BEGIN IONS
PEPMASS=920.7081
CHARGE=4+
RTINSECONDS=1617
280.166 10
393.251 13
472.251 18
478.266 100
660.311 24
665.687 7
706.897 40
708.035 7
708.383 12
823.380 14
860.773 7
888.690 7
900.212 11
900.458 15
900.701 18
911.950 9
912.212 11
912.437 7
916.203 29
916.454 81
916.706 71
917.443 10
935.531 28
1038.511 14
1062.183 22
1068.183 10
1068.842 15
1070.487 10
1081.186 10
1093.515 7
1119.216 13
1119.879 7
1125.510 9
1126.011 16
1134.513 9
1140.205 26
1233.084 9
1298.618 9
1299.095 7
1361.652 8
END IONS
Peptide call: EPVLEDGM[Oxidation]LTWRDGAHESLDPAIVRPVSDPFSK 0.60; else another sequence or form 0.40
Measured neutral mass: 3678.803 Da
Explained peaks:
- y4, 478.266
- y13++, 706.897
- y20+++, 708.035
- y29+++, 1081.186
- b20++, 1134.513
- b29+++, 1068.183
- b8-CH4SO, 823.380
- b20-H2O++, 1125.510
- b20-NH3++, 1126.011
- precursor-H2O++++, 916.203
- precursor-NH3++++, 916.454
- precursor-NH3++++ iso1, 916.706

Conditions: Biological source: Caulobacter vibrioides NA1000. Sample conditions: strain: NA1000; material: cells; genotype: wild type; time: exponential phase; medium: PYE; extract: SCX fraction, IMAC phosphopeptide enrichment. Enzyme used for proteolysis: trypsin. Mass spectrometer Q Exactive, fragmentation HCD.